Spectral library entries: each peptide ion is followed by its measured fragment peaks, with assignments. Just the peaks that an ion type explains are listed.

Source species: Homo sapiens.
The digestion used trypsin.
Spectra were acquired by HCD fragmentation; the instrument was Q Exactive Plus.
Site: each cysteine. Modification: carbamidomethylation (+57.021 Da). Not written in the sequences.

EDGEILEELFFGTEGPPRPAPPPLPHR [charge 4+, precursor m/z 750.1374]
110.071[9] <immonium H>
120.081[100] <immonium F>
175.119[8] <y1>
187.072[11] <int(GE)>
199.182[11] <int(IL-CO)>
227.176[9] <int(IL)>
259.093[9] <int(EE)>
302.100[8] <b3>
372.176[12] <int(LEE)>
413.131[11] <b4-H2O>
526.212[7] <b5-H2O>
544.231[8] <b5>
619.366[8] <y5>
639.303[10] <b6-H2O>
666.391[31] <y12²⁺>
694.902[68] <y13²⁺>
716.430[12] <y6>
759.424[30] <y14²⁺>
809.943[27] <y15²⁺>
829.439[10] <y16-H2O²⁺>
829.952[16] <y16-NH3²⁺>
838.454[89] <y16²⁺>
903.001[13] <y17-H2O²⁺>
903.478[11] <y17-NH3²⁺>
911.995[42] <y17²⁺>
912.492[53] <y17²⁺ iso1>
915.404[15] <b8>
977.015[14] <y18-NH3²⁺>
985.516[34] <y18²⁺>
1028.484[19] <b9>
Match confidence: 90%

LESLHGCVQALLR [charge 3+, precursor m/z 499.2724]
110.071[100] <immonium H>
158.092[69] <y1-NH3>
175.119[81] <y1>
215.138[78] <a2>
243.136[28] <b2>
288.204[36] <y2>
401.287[55] <y3>
472.328[48] <y4>
527.286[85] <y9²⁺>
600.381[52] <y5>
627.347[52] <y11²⁺>
682.863[38] <y12-H2O²⁺>
691.863[57] <y12²⁺>
916.505[84] <y8>
1053.565[18] <y9>
Match confidence: 99%

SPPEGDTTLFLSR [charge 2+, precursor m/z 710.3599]
120.081[14] <immonium F>
157.097[76] <a2>
167.081[5] <b2-H2O>
175.119[10] <y1>
185.093[38] <b2>
399.149[4] <int(PEGD)>
522.307[6] <y4>
618.319[26] <y11²⁺>
666.844[76] <y12²⁺>
837.483[15] <y7>
952.517[7] <y8>
1009.528[26] <y9>
1138.577[17] <y10>
1235.631[100] <y11>
Match confidence: 99%

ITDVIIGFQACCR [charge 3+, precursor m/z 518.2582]
120.081[100] <immonium F>
175.120[8] <y1>
177.102[18] <int(GF-CO)>
187.109[5] <int(DV-CO)>
187.144[12] <a2>
205.097[7] <int(GF)>
213.160[5] <int(VI)>
215.103[11] <int(DV)>
215.140[15] <b2>
316.151[17] <int(TDV)>
318.121[6] <y2-NH3>
328.187[6] <int(DVI)>
330.167[19] <b3>
335.148[14] <y2>
401.240[18] <a4>
429.235[38] <b4>
495.178[26] <y3>
542.318[19] <b5>
566.217[77] <y4>
677.250[21] <y5-NH3>
694.277[41] <y5>
712.421[9] <b7>
841.348[9] <y6>
898.368[29] <y7>
1011.450[14] <y8>
Match confidence: 99%